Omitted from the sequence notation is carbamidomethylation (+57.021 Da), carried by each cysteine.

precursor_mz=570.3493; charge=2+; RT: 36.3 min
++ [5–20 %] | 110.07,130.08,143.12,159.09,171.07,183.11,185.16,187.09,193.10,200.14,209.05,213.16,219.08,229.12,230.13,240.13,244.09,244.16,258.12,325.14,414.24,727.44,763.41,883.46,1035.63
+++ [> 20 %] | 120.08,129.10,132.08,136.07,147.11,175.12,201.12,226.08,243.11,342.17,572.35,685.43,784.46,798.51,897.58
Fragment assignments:
m/z 175.12: y1 +R
m/z 572.35: y5
m/z 685.43: y6 +I
m/z 798.51: y7 +L
m/z 897.58: y8 +V
m/z 243.11: b2 +NQ
m/z 342.17: b3 +V
m/z 226.08: b2-NH3
m/z 325.14: b3-NH3
m/z 185.16: internal VL-CO
m/z 213.16: internal VL
Top candidate: NQVLINAVLR
Probability correct: 99%
Mods: none; Molecular formula: C50H90N16O14; Mass error: +1.6 ppm; Explained intensity: 46%; Bond coverage: 5 of 9; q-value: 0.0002; Neutral mass: 1138.684 Da

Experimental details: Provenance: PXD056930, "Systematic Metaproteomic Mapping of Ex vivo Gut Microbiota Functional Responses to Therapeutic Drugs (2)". Experimental condition: organism: human gut metagenome; material: feces (ex vivo cultured gut microbiota). Proteins were subjected to digestion with trypsin. These are HCD spectra acquired on Orbitrap Exploris 480.